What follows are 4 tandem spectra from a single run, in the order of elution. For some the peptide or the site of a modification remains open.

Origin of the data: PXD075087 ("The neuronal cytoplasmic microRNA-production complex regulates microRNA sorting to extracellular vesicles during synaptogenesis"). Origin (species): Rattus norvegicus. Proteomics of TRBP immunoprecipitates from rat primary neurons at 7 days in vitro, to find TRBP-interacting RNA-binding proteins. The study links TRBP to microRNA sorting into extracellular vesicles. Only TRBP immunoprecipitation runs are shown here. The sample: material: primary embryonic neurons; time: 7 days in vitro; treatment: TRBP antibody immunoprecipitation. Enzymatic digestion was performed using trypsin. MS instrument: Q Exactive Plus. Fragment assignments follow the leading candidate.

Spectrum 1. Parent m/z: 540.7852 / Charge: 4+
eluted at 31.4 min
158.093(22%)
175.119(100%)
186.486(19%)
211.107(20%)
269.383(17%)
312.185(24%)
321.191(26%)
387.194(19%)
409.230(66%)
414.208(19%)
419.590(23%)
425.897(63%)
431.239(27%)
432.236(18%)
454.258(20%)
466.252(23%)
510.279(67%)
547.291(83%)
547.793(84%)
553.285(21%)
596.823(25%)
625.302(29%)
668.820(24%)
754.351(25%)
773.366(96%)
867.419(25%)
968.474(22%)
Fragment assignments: y(1) +R = 175.12; y(3) +PH = 409.23; y(4) +T = 510.28; y(5) +D = 625.30; y(6) +E = 754.35; y(7) +L = 867.42; y(8) +T = 968.47; b(4) = 414.21; b(6)^2 +KV = 321.19; b(10)^2 = 547.29; b(11)^2 +V = 596.82; y(1)-17 = 158.09; b(6)-18^2 = 312.19; b(10)^2 13C = 547.79
ID: ARGEKVEVSHVTLEDTPHR
Reliability: 99%
Formula: C91H150N30O31
Mass error: +1.6 ppm
Observed mass: 2159.112 Da

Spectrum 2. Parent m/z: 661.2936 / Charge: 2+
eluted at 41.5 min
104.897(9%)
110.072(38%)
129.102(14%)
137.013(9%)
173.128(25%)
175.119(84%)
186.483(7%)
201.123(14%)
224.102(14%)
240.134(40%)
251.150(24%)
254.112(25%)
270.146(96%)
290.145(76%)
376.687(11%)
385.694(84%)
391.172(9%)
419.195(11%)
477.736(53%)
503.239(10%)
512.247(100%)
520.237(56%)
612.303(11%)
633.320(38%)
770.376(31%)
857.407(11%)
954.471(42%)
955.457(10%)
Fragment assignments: no ion series assigned
ID: no confident match
Observed mass: 1320.573 Da

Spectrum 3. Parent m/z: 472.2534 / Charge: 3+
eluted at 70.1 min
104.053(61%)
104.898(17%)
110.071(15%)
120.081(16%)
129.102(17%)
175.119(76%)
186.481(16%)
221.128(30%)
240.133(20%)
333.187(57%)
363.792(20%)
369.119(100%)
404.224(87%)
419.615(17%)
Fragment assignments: y(1) +R = 175.12; b(5)^2 = 333.19
ID: KLPYYYLSPDR
Reliability: 60%
Competing matches: none of these, probability 40%
Observed mass: 1413.738 Da

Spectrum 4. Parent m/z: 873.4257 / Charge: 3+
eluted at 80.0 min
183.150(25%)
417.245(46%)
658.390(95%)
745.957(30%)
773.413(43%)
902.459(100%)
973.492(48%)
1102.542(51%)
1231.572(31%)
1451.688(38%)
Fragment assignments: y(3) +LER = 417.25; y(5) +QI = 658.39; y(6) +D = 773.41; y(7) +E = 902.46; y(8) +A = 973.49; y(9) +E = 1102.54; y(10) +E = 1231.57; y(12) +GY = 1451.69
ID: SLQKENQEPLGYEEAEDQILER
Reliability: 90%
Formula: C111H176N30O43
Mass error: +1.7 ppm
Observed mass: 2617.255 Da